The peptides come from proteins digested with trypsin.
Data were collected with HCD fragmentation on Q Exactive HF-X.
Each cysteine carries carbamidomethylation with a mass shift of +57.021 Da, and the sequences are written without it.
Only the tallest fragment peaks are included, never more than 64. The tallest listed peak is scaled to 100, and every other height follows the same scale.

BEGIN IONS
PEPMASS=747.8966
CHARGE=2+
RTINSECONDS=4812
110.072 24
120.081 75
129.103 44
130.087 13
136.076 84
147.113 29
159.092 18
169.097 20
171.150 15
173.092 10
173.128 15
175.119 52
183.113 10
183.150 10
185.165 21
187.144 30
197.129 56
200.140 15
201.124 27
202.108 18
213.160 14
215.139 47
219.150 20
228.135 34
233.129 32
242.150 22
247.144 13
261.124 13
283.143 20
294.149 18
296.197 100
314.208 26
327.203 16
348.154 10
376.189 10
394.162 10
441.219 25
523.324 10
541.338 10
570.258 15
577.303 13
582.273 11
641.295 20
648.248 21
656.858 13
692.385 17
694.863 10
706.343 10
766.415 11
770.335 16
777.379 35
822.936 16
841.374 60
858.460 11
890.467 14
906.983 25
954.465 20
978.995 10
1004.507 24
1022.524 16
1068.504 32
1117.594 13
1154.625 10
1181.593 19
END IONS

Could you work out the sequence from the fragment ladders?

A precursor at m/z 747.8966 with charge 2+ means a neutral mass of 1493.779 Da.

y series | from C-terminus | start H2O + H+ (19.018):
y1 147.113: +128.095 = K
y2 294.149: +147.036 = M(+15.99)
y3 441.219: +147.070 = F
y4 570.258: +129.039 = E
y5 641.295: +71.037 = A
y6 770.335: +129.040 = E
y7 841.374: +71.039 = A
y8 954.465: +113.091 = L/I
y9 1068.504: +114.039 = N
y10 1181.593: +113.089 = L/I
Step from the last y ion to MH+: 313.19 = a gap (residues unknown)

Start at 1.007 (a proton) and follow the b series from the N-terminus:
b2 215.139: +214.132 = perhaps L/I + T (order unknown)
b3 314.208: +99.069 = V
b5 541.338: +227.130 = perhaps A + R, or L/I + N, or Q + V (order unknown)

The steps fix {214.132}VLNLAEAEFM(ox)K, where a mass stands for residues that they leave open. L stands for leucine or isoleucine, which have the same mass.

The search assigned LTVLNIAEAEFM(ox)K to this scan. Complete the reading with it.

214.132 = LT (calculated 214.132)
The peptide's calculated mass is 1493.780 Da.

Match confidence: 0.99
Annotated peaks: imm. F = 120.081, y_1-H2O = 129.103, y_1-NH3 = 130.087, y_1 = 147.113, internal TV-CO = 173.128, internal TV-H2O = 183.113, internal VL-CO = 185.165, a_2 = 187.144, b_2-H2O = 197.129, internal LN-CO = 200.140, internal TV = 201.124, internal VL = 213.160, b_2 = 215.139, internal LN = 228.135, y_2 = 294.149, b_3-H2O = 296.197, b_3 = 314.208, internal VLN = 327.203, internal AEF = 348.154, y_3 = 441.219, b_5-H2O = 523.324, b_5 = 541.338, y_4 = 570.258, y_5-CH4SO = 577.303, y_5 = 641.295, y_6-CH4SO = 706.343, y_6 = 770.335, y_7-CH4SO = 777.379, y_7 = 841.374, y_8-CH4SO = 890.467, y_8 = 954.465, y_9-CH4SO = 1004.507, y_9 = 1068.504, y_10-CH4SO = 1117.594, y_10 = 1181.593